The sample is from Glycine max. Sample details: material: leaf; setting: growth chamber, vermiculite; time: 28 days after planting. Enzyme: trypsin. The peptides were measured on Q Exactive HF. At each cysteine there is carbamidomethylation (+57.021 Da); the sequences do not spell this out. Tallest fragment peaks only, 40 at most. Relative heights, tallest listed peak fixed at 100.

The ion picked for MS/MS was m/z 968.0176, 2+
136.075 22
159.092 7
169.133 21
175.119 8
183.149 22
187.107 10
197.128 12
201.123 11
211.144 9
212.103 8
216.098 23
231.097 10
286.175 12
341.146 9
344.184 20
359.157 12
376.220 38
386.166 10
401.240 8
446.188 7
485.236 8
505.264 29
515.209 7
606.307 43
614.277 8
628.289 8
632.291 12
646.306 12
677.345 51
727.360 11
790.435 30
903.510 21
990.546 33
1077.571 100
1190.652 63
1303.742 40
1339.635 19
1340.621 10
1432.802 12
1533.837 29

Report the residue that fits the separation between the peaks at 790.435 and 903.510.
Difference 113.075, in line with leucine or isoleucine (L/I) (residue mass 113.084).

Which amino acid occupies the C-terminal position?
Residue: lysine (K).

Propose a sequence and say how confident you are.
VSSQTELISSLLATEAGTK, probability 0.99

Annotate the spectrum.
y11 (1077.571); y12 (1190.652); y7 (677.345); y6 (606.307); y13 (1303.742); y4 (376.220); y10 (990.546); y8 (790.435); y15 (1533.837); y5 (505.264); internal SQ (216.098); y9 (903.510); internal TEL (344.184); internal LAT (286.175); y14 (1432.802); internal QTE (359.157); b6 (632.291); b7-18 (727.360); internal IS (201.123); b2 (187.107); internal TE (231.097); internal QTE-18 (341.146); b5-18 (485.236); b6-18 (614.277); internal LISS (401.240); internal SQTE (446.188)

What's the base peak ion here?
It is y11 at m/z 1077.571: the last 11 residues (SSLLATEAGTK), charge 1+.

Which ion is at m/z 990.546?
You are looking at y10 at m/z 990.546, which corresponds to the last 10 residues (SLLATEAGTK), charge 1+.

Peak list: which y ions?
y4, y5, y6, y7, y8, y9, y10, y11, y12, y13, y14 and y15.